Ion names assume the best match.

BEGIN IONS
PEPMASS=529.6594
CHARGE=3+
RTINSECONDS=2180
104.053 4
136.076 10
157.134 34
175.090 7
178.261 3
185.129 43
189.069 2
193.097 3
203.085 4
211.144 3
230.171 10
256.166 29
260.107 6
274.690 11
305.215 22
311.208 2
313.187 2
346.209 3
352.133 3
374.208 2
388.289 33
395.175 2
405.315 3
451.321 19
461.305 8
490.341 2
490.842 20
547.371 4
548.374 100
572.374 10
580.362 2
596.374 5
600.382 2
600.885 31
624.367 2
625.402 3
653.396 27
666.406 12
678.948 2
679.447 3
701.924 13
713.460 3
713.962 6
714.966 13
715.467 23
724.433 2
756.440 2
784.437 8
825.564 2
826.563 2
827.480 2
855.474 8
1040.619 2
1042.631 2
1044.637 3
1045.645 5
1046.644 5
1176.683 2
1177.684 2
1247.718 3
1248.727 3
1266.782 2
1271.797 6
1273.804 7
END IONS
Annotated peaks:
- y1 +K[+304.2071], 451.321
- y2 +P, 548.374
- y2(2+), 274.690
- y3(2+) +K[+304.2071], 490.842
- y4(2+) +Y, 572.374
- y5(2+) +G, 600.885
- y6(2+) +M, 666.406
- y7(2+) +A, 701.924
- b2 +AL, 185.129
- b3 +A, 256.166
- a2, 157.134
- internal-AM-CO, 175.090
- internal-MG, 189.069
- internal-AM, 203.085
- internal-AMG, 260.107
- internal-MGY, 352.133
- internal-YK[+304.2071], 596.374
- internal-GYK[+304.2071], 653.396
- internal-MGYK[+304.2071], 784.437
- M immonium, 104.053
- Y immonium, 136.076
- whole tag, 305.215
Shortlist:
- ALAMGYK[+304.2071]PK[+304.2071] 0.99
Chemical formula: C61[13C]14H125N13[15N]4O17S
Precursor mass error: +3.3 ppm
Explained intensity: 68%
Bond coverage: 7 of 8
Species: Mus musculus
Neutral mass: 1585.956 Da

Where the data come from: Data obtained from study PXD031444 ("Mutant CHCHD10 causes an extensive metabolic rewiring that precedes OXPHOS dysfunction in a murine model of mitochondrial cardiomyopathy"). Sample origin: Mus musculus. Experimental condition: material: heart. Digestion enzyme: trypsin. Data were collected with HCD fragmentation on Orbitrap Fusion Lumos.